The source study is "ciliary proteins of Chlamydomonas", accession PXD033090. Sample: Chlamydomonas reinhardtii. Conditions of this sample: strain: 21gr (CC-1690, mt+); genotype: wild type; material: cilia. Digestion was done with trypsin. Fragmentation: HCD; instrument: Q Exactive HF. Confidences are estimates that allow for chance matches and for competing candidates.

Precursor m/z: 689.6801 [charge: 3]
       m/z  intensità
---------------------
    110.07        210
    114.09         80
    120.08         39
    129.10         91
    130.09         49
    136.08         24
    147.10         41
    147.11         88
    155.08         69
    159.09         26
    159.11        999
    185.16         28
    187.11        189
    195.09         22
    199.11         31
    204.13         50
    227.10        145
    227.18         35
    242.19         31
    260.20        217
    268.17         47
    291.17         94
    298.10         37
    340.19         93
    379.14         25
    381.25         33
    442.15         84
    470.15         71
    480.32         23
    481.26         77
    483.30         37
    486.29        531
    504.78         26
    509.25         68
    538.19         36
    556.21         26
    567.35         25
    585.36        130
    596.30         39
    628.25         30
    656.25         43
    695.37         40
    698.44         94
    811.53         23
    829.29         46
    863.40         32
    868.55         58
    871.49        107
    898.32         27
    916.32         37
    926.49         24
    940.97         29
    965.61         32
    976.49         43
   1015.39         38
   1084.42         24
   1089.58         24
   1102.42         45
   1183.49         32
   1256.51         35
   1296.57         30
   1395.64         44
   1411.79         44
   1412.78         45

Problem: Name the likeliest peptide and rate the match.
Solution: SVGDC[Carbamidomethyl]HPFDSPGLIVPELK
Estimated confidence: 99%

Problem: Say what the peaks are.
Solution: 110.07: imm. H; 120.08: imm. F; 129.10: y1-H2O; 130.09: y1-NH3; 147.11: y1; 155.08: int. PG; 159.11: a2; 187.11: b2; 199.11: int. PE-CO; 227.10: int. PE; 227.18: int. LI; 242.19: y2-H2O; 260.20: y2; 268.17: int. PGL; 298.10: int. C[Carbamidomethyl]H; 340.19: int. PEL; 381.25: int. PGLI; 470.15: int. GDC[Carbamidomethyl]H; 480.32: int. PGLIV; 483.30: y9(2+); 486.29: y4; 567.35: y5-H2O; 585.36: y5; 628.25: a6; 656.25: b6; 698.44: y6; 811.53: y7; 868.55: y8; 940.97: y17(2+); 965.61: y9; 1015.39: b9; 1084.42: b10-H2O; 1102.42: b10; 1256.51: b12; 1411.79: y13

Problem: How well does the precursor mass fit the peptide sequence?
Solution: Against the calculated m/z of 689.6787, the error is +2.0 ppm.

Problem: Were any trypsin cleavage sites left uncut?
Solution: Missed cleavages: none.

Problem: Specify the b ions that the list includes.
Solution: b2, b6, b9, b10 and b12.

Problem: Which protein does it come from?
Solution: Flagellar radial spoke protein 1 (RSP1, Q27YU0), residues 167 to 185.